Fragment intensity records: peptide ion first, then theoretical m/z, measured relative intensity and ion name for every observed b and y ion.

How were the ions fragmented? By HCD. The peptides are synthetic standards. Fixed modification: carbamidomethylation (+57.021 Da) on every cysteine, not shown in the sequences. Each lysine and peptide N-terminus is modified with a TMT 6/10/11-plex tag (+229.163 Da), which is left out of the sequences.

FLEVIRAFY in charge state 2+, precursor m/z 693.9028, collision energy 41
182.081 | 9.0 y1
329.150 | 9.0 y2
377.239 | 34.0 b1
490.323 | 21.0 b2
494.313 | 19.0 b6(2+)
529.832 | 4.0 b7(2+)
556.288 | 9.0 y4
603.366 | 2.0 b8(2+)
619.365 | 100.0 b3
669.372 | 7.0 y5
718.434 | 83.0 b4
768.440 | 19.0 y6
831.518 | 23.0 b5
897.483 | 13.0 y7
1010.567 | 23.0 y8

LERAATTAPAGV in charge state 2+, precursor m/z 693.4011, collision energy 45
118.086 | 68.0 y1
175.108 | 100.0 y2
246.145 | 66.0 y3
343.198 | 100.0 y4
343.254 | 68.0 b1
436.264 | 24.0 b6(2+)
472.297 | 64.0 b2
486.787 | 74.0 b7(2+)
522.306 | 31.0 b8(2+)
570.832 | 20.0 b9(2+)
606.351 | 5.0 b10(2+)
628.398 | 17.0 b3
634.862 | 2.0 b11(2+)
699.435 | 4.0 b4
770.472 | 7.0 b5
871.520 | 9.0 b6
914.505 | 4.0 y10
972.568 | 36.0 b7
1043.605 | 16.0 b8

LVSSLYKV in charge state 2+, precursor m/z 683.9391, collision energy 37
343.254 | 100.0 b1
442.323 | 49.0 b2
475.344 | 31.0 y2
529.355 | 20.0 b3
616.387 | 26.0 b4
625.400 | 30.0 b7(2+)
638.407 | 30.0 y3
729.471 | 26.0 b5
751.492 | 10.0 y4
838.524 | 14.0 y5
892.534 | 15.0 b6
925.556 | 35.0 y6
1024.624 | 26.0 y7

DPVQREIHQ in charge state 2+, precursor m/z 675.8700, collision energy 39
147.076 | 27.0 y1
284.135 | 24.0 y2
345.197 | 100.0 b1
413.243 | 10.0 b5(2+)
442.250 | 4.0 b2
477.764 | 14.0 b6(2+)
503.775 | 5.0 y8(2+)
526.262 | 3.0 y4
534.306 | 8.0 b7(2+)
541.318 | 15.0 b3
602.835 | 18.0 b8(2+)
669.377 | 11.0 b4
682.363 | 3.0 y5
909.490 | 7.0 y7
1006.543 | 63.0 y8
1067.605 | 3.0 b7

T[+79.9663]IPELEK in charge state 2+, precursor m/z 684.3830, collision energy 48
376.276 | 100.0 y1
411.184 | 30.0 b1
505.318 | 35.0 y2
618.402 | 30.0 y3
747.445 | 11.0 y4
844.498 | 34.0 y5
957.582 | 2.0 y6

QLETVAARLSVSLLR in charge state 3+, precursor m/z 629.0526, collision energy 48
175.119 | 100.0 y1
288.203 | 8.0 y2
358.229 | 69.0 b1
401.287 | 4.0 y3
471.313 | 44.0 b2
488.319 | 11.0 y4
543.343 | 2.0 y10(2+)
549.827 | 6.0 b8(2+)
587.388 | 8.0 y5
600.355 | 60.0 b3
606.369 | 1.0 b9(2+)
643.401 | 3.0 y12(2+)
649.885 | 9.0 b10(2+)
674.420 | 21.0 y6
699.419 | 6.0 b11(2+)
701.403 | 51.0 b4
742.935 | 3.0 b12(2+)
764.464 | 2.0 y14(2+)
787.504 | 17.0 y7
799.477 | 2.0 b13(2+)
800.472 | 19.0 b5
871.509 | 13.0 b6
942.546 | 5.0 b7
1098.647 | 1.0 b8
1298.763 | 1.0 b10
1397.831 | 4.0 b11
1414.838 | 3.0 y13
1527.922 | 1.0 y14

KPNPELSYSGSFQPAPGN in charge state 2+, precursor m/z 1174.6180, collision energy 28
133.061 | 1.0 y1
190.082 | 2.0 y2
287.135 | 84.0 y3
358.172 | 3.0 y4
455.225 | 61.0 y5
583.283 | 8.0 y6
587.428 | 26.0 b1
730.352 | 1.0 y7
737.919 | 3.0 b9(2+)
766.430 | 3.0 b10(2+)
798.524 | 8.0 b3
809.946 | 9.0 b11(2+)
883.480 | 12.0 b12(2+)
947.509 | 100.0 b13(2+)
961.437 | 2.0 y10
996.036 | 9.0 b14(2+)
1024.619 | 5.0 b5
1031.554 | 88.0 b15(2+)
1080.080 | 2.0 b16(2+)
1108.591 | 5.0 b17(2+)
1124.501 | 1.0 y11
1137.703 | 8.0 b6
1224.735 | 4.0 b7
1387.799 | 5.0 b8
1474.831 | 3.0 b9
1531.852 | 1.0 b10
1618.884 | 3.0 b11
1765.953 | 3.0 b12
1894.011 | 7.0 b13

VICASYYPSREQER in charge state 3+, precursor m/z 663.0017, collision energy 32
175.119 | 94.6 y1
304.162 | 4.1 y2
329.239 | 36.5 b1
359.186 | 4.1 y5(2+)
432.220 | 21.6 y3
442.323 | 20.3 b2
451.228 | 17.6 y7(2+)
532.760 | 9.5 y8(2+)
561.263 | 9.5 y4
602.353 | 14.9 b3
614.291 | 6.8 y9(2+)
657.807 | 2.7 y10(2+)
673.390 | 20.3 b4
693.326 | 10.8 y11(2+)
713.871 | 12.2 b10(2+)
760.422 | 59.5 b5
773.341 | 32.4 y12(2+)
778.392 | 23.0 b11(2+)
829.883 | 81.1 y13(2+)
842.422 | 17.6 b12(2+)
901.449 | 13.5 y7
906.943 | 100.0 b13(2+)
923.486 | 60.8 b6
1064.512 | 2.7 y8
1086.549 | 27.0 b7

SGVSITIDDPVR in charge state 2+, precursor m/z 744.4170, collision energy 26
175.119 | 13.0 y1
317.202 | 4.0 b1
371.240 | 100.0 y3
374.224 | 3.0 b2
473.292 | 8.0 b3
486.267 | 22.0 y4
560.324 | 6.0 b4
673.408 | 7.0 b5

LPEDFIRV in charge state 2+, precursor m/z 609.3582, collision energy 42
118.086 | 2.0 y1
274.187 | 9.0 y2
343.254 | 100.0 b1
387.271 | 5.0 y3
438.235 | 1.0 y7(2+)
440.307 | 3.0 b2
534.340 | 63.0 y4
550.819 | 4.0 b7(2+)
569.350 | 14.0 b3
649.367 | 16.0 y5
684.377 | 99.0 b4
778.409 | 7.0 y6
831.445 | 30.0 b5
875.462 | 43.0 y7

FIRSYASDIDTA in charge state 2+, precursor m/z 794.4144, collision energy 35
191.103 | 8.0 y2
377.239 | 4.0 b1
484.282 | 2.0 b6(2+)
490.323 | 2.0 b2
527.798 | 3.0 b7(2+)
585.311 | 100.0 b8(2+)
641.853 | 7.0 b9(2+)
646.424 | 1.0 b3
699.367 | 72.0 b10(2+)
749.891 | 5.0 b11(2+)
967.556 | 1.0 b6
1054.588 | 1.0 b7
1169.615 | 14.0 b8
1397.726 | 5.0 b10

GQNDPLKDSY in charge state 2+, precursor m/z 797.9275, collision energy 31
287.192 | 4.4 b1
415.250 | 6.7 b2
529.293 | 6.7 b3
606.361 | 11.1 b7(2+)
644.320 | 100.0 b4
663.875 | 57.8 b8(2+)
707.391 | 8.9 b9(2+)
741.398 | 11.1 y4
854.482 | 6.7 y5
951.535 | 73.3 y6
1066.562 | 2.2 y7
1180.605 | 2.2 y8

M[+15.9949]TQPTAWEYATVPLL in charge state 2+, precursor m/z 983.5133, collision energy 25
245.186 | 5.0 y2
342.239 | 100.0 y3
441.307 | 5.0 y4
606.312 | 17.0 b3
804.412 | 13.0 b5
875.449 | 26.0 b6
1061.529 | 14.0 b7
1190.571 | 21.0 b8
1353.635 | 2.0 b9
1424.672 | 3.0 b10
1525.719 | 4.0 b11
1624.788 | 12.0 b12

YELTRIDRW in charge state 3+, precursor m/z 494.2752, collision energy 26
205.097 | 5.0 y1
361.198 | 33.0 y2
393.234 | 8.0 b1
423.733 | 3.0 y6(2+)
446.758 | 23.0 b5(2+)
476.225 | 17.0 y3
480.275 | 91.0 y7(2+)
503.300 | 4.0 b6(2+)
522.276 | 73.0 b2
544.796 | 5.0 y8(2+)
560.814 | 100.0 b7(2+)
589.309 | 29.0 y4
635.360 | 24.0 b3
638.864 | 12.0 b8(2+)
736.408 | 5.0 b4